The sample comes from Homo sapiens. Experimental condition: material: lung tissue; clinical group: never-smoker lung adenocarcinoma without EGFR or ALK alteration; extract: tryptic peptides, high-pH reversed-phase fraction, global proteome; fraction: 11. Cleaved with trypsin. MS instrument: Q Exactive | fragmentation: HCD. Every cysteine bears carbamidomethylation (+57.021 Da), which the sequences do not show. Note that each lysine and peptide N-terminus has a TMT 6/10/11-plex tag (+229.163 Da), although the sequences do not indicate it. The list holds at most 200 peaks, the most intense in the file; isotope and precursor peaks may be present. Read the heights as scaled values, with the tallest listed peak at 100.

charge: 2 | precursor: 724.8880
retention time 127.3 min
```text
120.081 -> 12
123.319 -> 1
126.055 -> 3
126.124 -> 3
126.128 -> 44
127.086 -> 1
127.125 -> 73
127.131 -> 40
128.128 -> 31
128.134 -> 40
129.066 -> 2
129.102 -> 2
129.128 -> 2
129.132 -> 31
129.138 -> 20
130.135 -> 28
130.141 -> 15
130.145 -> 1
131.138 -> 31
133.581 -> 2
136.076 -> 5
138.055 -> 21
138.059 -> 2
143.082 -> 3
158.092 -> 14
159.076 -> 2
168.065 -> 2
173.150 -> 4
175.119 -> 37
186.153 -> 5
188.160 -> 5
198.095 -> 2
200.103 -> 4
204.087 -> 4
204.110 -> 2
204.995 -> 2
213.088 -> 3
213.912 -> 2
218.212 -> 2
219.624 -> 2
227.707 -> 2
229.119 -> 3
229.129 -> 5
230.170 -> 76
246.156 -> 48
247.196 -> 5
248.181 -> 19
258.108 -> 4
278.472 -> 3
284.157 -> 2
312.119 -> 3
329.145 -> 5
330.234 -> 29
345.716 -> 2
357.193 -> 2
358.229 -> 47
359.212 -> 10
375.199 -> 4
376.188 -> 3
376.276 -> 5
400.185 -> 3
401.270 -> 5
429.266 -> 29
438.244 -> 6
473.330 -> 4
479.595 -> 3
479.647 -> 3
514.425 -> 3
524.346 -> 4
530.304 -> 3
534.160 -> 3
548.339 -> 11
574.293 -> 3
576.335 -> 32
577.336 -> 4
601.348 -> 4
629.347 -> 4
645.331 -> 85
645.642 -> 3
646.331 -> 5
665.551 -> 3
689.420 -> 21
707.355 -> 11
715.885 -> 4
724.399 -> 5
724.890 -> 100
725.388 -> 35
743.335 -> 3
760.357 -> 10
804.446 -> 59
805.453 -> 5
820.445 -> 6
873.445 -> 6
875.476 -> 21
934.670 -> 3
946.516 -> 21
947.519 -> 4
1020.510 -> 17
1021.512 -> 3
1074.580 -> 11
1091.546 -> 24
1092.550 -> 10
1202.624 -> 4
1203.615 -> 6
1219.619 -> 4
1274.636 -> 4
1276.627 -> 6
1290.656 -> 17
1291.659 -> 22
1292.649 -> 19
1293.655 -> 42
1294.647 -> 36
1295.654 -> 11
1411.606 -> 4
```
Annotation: 120.081 -> Imm-F; 126.124 -> reporter; 126.128 -> reporter; 127.125 -> reporter; 127.131 -> reporter; 128.128 -> reporter; 128.134 -> reporter; 129.128 -> reporter; 129.132 -> reporter; 129.138 -> reporter; 130.135 -> reporter; 130.141 -> reporter; 130.145 -> reporter; 131.138 -> reporter; 143.082 -> internal-AA; 158.092 -> y1-NH3; 175.119 -> y1; 200.103 -> internal-AQ; 229.119 -> internal-ID; 229.129 -> y2-NH3; 230.170 -> tag ion; 246.156 -> y2; 258.108 -> internal-QE; 329.145 -> internal-AQE; 330.234 -> a1; 358.229 -> b1; 375.199 -> y3; 376.188 -> internal-FID; 400.185 -> internal-AAQE; 401.270 -> a2; 429.266 -> b2; 548.339 -> a3; 574.293 -> y5; 576.335 -> b3; 577.336 -> b3 iso1; 645.331 -> y6; 646.331 -> y6 iso1; 689.420 -> b4; 715.885 -> precursor-H2O++; 724.890 -> precursor++; 725.388 -> precursor++ iso1; 743.335 -> y7-NH3; 760.357 -> y7; 804.446 -> b5; 805.453 -> b5 iso1; 873.445 -> y8; 875.476 -> b6; 946.516 -> b7; 947.519 -> b7 iso1; 1020.510 -> y9; 1021.512 -> y9 iso1; 1074.580 -> b8; 1091.546 -> y10; 1092.550 -> y10 iso1; 1203.615 -> b9
Candidate sequences:
  QAFIDAAQEAR, very high, 99%
Mods: only the fixed ones
Formula: C60[13C]4H102N17[15N]O20
Calculated mass: 1447.7622 Da
Mass error: -0.5 ppm
Explained intensity: 76%
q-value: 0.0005
Source protein: Glucosidase 2 subunit beta (PRKCSH, P14314)
Cleavage: one end was not made by the enzyme